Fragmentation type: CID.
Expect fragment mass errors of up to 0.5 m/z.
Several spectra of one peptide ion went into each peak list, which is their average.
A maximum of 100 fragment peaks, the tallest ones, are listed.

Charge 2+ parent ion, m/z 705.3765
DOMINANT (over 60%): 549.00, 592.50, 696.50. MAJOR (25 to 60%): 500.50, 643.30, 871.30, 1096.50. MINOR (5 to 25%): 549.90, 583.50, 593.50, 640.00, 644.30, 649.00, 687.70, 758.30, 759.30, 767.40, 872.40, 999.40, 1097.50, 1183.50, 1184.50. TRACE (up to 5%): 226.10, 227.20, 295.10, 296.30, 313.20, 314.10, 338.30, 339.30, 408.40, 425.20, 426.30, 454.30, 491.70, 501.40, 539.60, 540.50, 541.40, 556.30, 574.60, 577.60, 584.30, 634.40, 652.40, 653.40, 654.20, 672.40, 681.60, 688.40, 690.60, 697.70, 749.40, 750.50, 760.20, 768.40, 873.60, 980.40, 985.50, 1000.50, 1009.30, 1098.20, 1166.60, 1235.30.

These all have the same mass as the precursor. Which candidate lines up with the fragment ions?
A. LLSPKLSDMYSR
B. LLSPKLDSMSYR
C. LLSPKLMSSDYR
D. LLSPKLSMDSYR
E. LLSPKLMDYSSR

Option: B; peptide: LLSPKLDSMSYR.

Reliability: 99%
Explained peaks: 425.20 -> y3 +SYR, 556.30 -> y4 +M, 643.30 -> y5 +S, 758.30 -> y6 +D, 871.30 -> y7 +L, 999.40 -> y8 +K, 500.50 -> y8^2+, 1096.50 -> y9 +P, 549.00 -> y9^2+, 1183.50 -> y10 +S, 592.50 -> y10^2+, 649.00 -> y11^2+ +L, 314.10 -> b3 +LLS, 652.40 -> b6 +PKL, 767.40 -> b7 +D, 985.50 -> b9 +SM, 583.50 -> y10-H2O^2+, 634.40 -> b6-H2O, 749.40 -> b7-H2O, 696.50 -> parent-H2O^2+, 644.30 -> y5 iso1, 653.40 -> b6 iso1, 750.50 -> b7-H2O iso1, 759.30 -> y6 iso1, 768.40 -> b7 iso1, 872.40 -> y7 iso1, 1000.50 -> y8 iso1, 1097.50 -> y9 iso1, 1184.50 -> y10 iso1